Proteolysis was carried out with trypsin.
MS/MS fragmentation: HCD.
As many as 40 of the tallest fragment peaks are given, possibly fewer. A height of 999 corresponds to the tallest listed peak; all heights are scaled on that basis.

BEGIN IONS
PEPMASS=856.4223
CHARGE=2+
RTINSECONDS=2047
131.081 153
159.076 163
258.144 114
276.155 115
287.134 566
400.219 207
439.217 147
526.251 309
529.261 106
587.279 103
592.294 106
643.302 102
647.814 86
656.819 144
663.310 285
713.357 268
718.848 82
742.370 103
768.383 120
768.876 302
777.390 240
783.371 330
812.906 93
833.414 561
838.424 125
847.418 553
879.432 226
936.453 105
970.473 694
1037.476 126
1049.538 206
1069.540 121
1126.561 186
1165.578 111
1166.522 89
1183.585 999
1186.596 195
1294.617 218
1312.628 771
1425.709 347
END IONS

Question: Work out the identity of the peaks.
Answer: 1183.585 y11, 1312.628 y12, 970.473 y8, 287.134 b3, 833.414 y7, 847.418 p-18^2+, 1425.709 y13, 783.371 b15^2+, 526.251 y4, 768.876 y14-17^2+, 663.310 y5, 713.357 y13^2+, 777.390 y14^2+, 879.432 b9, 1294.617 y12-18, 400.219 b4, 1049.538 b11, 1186.596 b12, 1126.561 y10, 159.076 b2, 131.081 a2, 439.217 y3, 656.819 y12^2+, 1069.540 y9, 768.383 y14-18^2+, 276.155 y2, 258.144 y2-18, 1165.578 y11-18, 592.294 y11^2+, 529.261 b5, 936.453 b10, 742.370 b8, 643.302 b7, 812.906 y15^2+, 647.814 y12-18^2+, 718.848 b14^2+

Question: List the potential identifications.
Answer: SAQLEGGVHGLHSYEK
Probability correct: 0.99

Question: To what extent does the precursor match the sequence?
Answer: Calculated m/z 856.4236 implies an error of -1.5 ppm.

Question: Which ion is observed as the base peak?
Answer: Assignment for m/z 1183.585: y11, i.e. the last 11 residues (GGVHGLHSYEK), charge 1+.

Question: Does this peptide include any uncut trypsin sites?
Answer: It has none.

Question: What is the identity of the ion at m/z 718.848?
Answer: m/z 718.848 is identified as b14^2+, representing the first 14 residues (SAQLEGGVHGLHSY), charge 2+.